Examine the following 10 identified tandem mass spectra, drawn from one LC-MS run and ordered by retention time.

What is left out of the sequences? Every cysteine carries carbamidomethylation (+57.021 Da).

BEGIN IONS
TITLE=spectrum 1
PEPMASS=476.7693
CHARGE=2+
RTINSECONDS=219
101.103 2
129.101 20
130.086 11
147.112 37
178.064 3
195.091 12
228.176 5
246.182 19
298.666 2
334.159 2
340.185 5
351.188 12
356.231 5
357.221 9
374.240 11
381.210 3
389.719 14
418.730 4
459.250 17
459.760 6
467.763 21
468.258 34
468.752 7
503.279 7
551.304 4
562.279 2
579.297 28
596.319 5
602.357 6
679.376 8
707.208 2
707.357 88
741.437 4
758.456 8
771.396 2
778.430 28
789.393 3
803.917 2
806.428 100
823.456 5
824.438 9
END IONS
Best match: GHRVEQVK
Estimated probability: 99%
Also possible: -
Modified residues: none
Annotated peaks: [(147.112, "y_1"), (246.182, "y_2"), (374.240, "y_3"), (503.279, "y_4"), (602.357, "y_5"), (758.456, "y_6"), (195.091, "b_2"), (351.188, "b_3"), (579.297, "b_5"), (707.357, "b_6"), (806.428, "b_7"), (129.101, "y_1-H2O"), (130.086, "y_1-NH3"), (356.231, "y_3-H2O"), (741.437, "y_6-NH3"), (334.159, "b_3-NH3"), (562.279, "b_5-NH3"), (789.393, "b_7-NH3"), (551.304, "a_5"), (778.430, "a_7"), (467.763, "parent-H2O++"), (468.258, "parent-NH3++")]

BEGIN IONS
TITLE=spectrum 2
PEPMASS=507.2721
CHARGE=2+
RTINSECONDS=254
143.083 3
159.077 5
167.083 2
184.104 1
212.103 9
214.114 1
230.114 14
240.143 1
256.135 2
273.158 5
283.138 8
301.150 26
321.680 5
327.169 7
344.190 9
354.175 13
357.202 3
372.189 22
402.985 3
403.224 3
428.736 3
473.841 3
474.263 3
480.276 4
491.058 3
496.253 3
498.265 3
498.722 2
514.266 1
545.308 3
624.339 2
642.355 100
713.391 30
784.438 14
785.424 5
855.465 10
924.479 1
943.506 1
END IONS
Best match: ASAAAPAAGGAAK
Estimated probability: 99%
Also possible: -
Modified residues: none
Annotated peaks: [(403.224, "y_5"), (474.263, "y_6"), (545.308, "y_7"), (273.158, "y_7++"), (642.355, "y_8"), (321.680, "y_8++"), (713.391, "y_9"), (357.202, "y_9++"), (784.438, "y_10"), (855.465, "y_11"), (159.077, "b_2"), (230.114, "b_3"), (301.150, "b_4"), (372.189, "b_5"), (924.479, "y_12-H2O"), (212.103, "b_3-H2O"), (283.138, "b_4-H2O"), (354.175, "b_5-H2O"), (344.190, "a_5"), (498.265, "parent-H2O++")]

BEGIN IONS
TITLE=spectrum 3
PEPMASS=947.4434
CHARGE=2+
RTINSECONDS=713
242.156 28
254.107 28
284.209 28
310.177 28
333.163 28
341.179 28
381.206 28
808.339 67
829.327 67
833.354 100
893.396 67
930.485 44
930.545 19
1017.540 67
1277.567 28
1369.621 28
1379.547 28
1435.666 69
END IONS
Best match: SEELVSQDIHSGSSQYK
Estimated probability: 90%
Also possible: -
Modified residues: none
Annotated peaks: [(310.177, "y_2"), (893.396, "y_8"), (1435.666, "y_13"), (1369.621, "b_13")]

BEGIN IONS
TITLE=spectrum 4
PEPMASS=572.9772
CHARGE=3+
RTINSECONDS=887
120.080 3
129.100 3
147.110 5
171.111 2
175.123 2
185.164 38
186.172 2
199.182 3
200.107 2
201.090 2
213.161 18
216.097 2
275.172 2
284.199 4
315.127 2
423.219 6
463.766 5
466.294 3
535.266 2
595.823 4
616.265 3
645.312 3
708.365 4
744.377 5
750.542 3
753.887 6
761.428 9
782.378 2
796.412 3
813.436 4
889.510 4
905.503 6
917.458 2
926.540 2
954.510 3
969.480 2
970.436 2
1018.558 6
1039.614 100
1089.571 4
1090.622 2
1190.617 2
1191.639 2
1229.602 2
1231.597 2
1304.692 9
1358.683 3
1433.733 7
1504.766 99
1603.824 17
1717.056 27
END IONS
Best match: LVAENTAEKPQIFEK
Estimated probability: 99%
Also possible: -
Modified residues: none
Annotated peaks: [(423.219, "y_3"), (761.428, "y_6"), (889.510, "y_7"), (1018.558, "y_8"), (595.823, "y_10++"), (1304.692, "y_11"), (1433.733, "y_12"), (1504.766, "y_13"), (1603.824, "y_14"), (213.161, "b_2"), (284.199, "b_3"), (708.365, "y_12-H2O++"), (744.377, "y_13-NH3++"), (185.164, "a_2"), (171.111, "internal VA"), (216.097, "internal NT"), (120.080, "F immonium")]

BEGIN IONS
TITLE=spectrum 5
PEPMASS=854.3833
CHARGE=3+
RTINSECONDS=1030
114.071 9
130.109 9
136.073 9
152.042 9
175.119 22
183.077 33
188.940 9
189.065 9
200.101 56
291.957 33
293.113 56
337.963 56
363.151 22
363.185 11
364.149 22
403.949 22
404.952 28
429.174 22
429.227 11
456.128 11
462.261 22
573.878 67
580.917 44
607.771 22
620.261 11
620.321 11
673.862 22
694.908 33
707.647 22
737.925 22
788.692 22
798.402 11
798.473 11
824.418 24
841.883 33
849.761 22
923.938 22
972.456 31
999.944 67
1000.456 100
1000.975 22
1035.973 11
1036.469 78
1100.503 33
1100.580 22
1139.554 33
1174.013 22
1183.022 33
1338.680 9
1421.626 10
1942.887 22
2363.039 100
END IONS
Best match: AQYEAGPYENHYNAEAQYSSLR
Estimated probability: 90%
Also possible: -
Modified residues: none
Annotated peaks: [(175.119, "y_1"), (462.261, "y_4"), (824.418, "y_7"), (999.944, "y_17++"), (200.101, "b_2"), (620.261, "b_6"), (1421.626, "y_12-NH3"), (183.077, "b_2-NH3"), (136.073, "Y immonium")]

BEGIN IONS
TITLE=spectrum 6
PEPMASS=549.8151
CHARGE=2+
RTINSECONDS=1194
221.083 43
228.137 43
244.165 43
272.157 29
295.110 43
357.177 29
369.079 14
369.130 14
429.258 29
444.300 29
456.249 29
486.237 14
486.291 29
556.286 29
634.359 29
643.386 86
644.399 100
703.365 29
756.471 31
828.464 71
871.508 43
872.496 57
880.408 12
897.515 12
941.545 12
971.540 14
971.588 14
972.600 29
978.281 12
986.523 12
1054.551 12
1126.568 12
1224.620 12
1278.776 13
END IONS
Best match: GAVDLAQGVIR
Estimated probability: 90%
Also possible: -
Modified residues: none
Annotated peaks: [(444.300, "y_4"), (643.386, "y_6"), (756.471, "y_7"), (871.508, "y_8"), (228.137, "b_3"), (456.249, "b_5")]

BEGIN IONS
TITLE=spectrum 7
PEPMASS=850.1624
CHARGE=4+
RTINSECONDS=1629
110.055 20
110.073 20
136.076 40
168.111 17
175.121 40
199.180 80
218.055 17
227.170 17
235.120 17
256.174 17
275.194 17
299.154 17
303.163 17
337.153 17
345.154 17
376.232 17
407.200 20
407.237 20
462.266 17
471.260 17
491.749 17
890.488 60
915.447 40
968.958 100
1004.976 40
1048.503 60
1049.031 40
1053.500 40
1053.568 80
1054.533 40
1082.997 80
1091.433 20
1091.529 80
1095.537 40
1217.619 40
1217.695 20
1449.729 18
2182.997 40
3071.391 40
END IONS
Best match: ILTPHAWAYYSSAADDEITLRENHYAFSR
Estimated probability: 90%
Also possible: -
Modified residues: none
Annotated peaks: [(175.121, "y_1"), (968.958, "y_16++"), (1091.529, "y_19++"), (1095.537, "y_28+++"), (890.488, "b_8"), (1053.568, "b_9"), (1053.500, "b_19++"), (1082.997, "y_19-NH3++"), (199.180, "a_2"), (235.120, "internal PH"), (110.073, "H immonium"), (136.076, "Y immonium")]

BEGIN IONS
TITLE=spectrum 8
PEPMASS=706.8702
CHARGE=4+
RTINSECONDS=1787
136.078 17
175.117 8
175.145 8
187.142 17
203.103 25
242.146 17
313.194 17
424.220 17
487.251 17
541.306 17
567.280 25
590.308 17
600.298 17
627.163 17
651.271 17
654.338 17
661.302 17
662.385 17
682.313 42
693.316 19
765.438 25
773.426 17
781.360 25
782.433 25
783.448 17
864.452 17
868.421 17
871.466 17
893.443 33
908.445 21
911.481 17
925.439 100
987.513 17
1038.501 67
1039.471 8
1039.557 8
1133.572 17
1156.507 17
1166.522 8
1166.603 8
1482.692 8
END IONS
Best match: TTGQVYLELPSKEVIQIGSVDYEAGK
Estimated probability: 90%
Also possible: -
Modified residues: none
Annotated peaks: [(567.280, "y_5"), (682.313, "y_6"), (781.360, "y_7"), (868.421, "y_8"), (925.439, "y_9"), (1038.501, "y_10"), (203.103, "b_2"), (487.251, "b_5"), (773.426, "b_14++"), (987.513, "b_9-H2O"), (136.078, "Y immonium")]

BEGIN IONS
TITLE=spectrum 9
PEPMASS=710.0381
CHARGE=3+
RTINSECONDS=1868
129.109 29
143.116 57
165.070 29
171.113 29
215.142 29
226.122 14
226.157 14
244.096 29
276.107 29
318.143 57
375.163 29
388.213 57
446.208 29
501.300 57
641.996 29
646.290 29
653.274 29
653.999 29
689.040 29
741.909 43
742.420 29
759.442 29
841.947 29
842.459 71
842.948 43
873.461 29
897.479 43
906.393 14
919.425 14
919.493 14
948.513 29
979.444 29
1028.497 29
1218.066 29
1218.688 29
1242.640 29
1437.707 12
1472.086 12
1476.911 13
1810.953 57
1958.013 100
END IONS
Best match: AVM(+15.99)QAETYFSLLEKIPGSK
Estimated probability: 90%
Also possible: -
Modified residues: oxidation on M3
Annotated peaks: [(388.213, "y_4"), (501.300, "y_5"), (1218.688, "y_11"), (741.909, "y_13++"), (841.947, "y_15++"), (1810.953, "y_16"), (1958.013, "y_17"), (171.113, "b_2"), (318.143, "b_3"), (446.208, "b_4"), (646.290, "b_6"), (897.479, "y_16-NH3++"), (143.116, "a_2")]

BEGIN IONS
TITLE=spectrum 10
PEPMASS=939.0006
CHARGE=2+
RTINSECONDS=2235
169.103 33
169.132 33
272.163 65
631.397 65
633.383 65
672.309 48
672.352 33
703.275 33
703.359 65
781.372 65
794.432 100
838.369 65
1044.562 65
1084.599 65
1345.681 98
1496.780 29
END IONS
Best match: TGLFLTEALHPFEVFR
Estimated probability: 90%
Also possible: -
Modified residues: none
Annotated peaks: [(794.432, "y_6"), (1044.562, "y_8"), (1345.681, "y_11"), (272.163, "b_3")]

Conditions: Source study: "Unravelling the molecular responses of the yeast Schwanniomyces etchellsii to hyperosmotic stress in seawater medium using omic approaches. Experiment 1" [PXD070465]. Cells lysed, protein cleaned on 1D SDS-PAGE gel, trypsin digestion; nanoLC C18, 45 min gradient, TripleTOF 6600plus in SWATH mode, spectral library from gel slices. Sample conditions: organism: Schwanniomyces etchellsii; strain: CECT 11406; material: yeast cells. Enzyme used for proteolysis: trypsin. The instrument used was TripleTOF 6600+.